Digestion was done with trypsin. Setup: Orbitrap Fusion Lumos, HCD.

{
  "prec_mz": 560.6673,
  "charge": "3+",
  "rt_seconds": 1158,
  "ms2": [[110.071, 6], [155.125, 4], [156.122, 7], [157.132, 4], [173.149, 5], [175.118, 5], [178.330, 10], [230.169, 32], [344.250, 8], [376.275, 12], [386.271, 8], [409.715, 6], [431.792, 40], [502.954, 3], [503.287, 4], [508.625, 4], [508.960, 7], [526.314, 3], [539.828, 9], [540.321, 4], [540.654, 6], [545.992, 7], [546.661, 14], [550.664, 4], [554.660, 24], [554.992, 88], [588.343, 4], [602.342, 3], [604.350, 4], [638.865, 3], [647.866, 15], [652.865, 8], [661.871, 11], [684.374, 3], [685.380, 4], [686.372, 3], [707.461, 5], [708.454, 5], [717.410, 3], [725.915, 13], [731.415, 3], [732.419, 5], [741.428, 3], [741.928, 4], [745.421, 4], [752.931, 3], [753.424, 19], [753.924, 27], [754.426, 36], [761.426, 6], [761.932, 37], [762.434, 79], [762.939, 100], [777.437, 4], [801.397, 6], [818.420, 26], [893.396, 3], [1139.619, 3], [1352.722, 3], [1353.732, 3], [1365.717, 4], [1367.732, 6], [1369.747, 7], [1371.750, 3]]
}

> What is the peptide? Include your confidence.
1. [+229.1629]-RSETDK[+229.1629]EK[+229.1629] (99%)

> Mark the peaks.
ion	m/z
y1	376.275
y3++	431.792
y5++	539.828
y6++	604.350
y7++	647.866
b1	386.271
b3	602.342
b5	818.420
b5++	409.715
b6++	588.343
b7++	652.865
y7-H2O++	638.865
b4-H2O	685.380
b4-NH3	686.372
b5-NH3	801.397
parent-H2O+++	554.660
parent-NH3+++	554.992
whole tag	230.169

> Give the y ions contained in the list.
y1, y3, y5, y6 and y7.

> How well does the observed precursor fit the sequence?
The expected m/z is 560.6680, making the error -1.3 ppm.

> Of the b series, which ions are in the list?
b1, b3, b5, b6 and b7.

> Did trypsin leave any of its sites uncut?
The enzyme failed to cut after R1 and K6, giving a count of 2.